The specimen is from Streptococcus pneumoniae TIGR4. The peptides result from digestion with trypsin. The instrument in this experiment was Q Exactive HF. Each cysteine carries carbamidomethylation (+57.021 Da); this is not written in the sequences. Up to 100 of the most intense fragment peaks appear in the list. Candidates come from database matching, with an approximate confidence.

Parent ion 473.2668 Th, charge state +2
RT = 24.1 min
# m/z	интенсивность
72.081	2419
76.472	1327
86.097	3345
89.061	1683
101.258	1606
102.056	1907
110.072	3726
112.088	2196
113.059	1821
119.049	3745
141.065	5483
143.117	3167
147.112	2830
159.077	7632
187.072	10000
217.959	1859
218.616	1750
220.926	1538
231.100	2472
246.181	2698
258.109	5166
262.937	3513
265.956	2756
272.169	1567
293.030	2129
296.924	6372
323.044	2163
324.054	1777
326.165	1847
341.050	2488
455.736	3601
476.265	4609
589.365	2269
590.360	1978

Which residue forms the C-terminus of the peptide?
That is lysine (K).

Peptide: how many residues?
The peptide has 9 residues.

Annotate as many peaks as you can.
187.072 [b2], 159.077 [a2], 258.109 [b3], 476.265 [y4], 86.097 [L/I immonium], 147.112 [y1], 246.181 [y2], 72.081 [V immonium], 102.056 [E immonium]

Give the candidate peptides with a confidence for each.
GEAVITEVK
Confidence in the match: 99%
Runners-up: n/a

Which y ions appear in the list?
y1, y2 and y4.

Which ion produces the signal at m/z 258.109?
m/z 258.109: b3, the first 3 residues (GEA), charge 1+.

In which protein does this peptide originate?
DNA-directed RNA polymerase subunit beta' (rpoC, Q97NQ8), residues 968 to 976.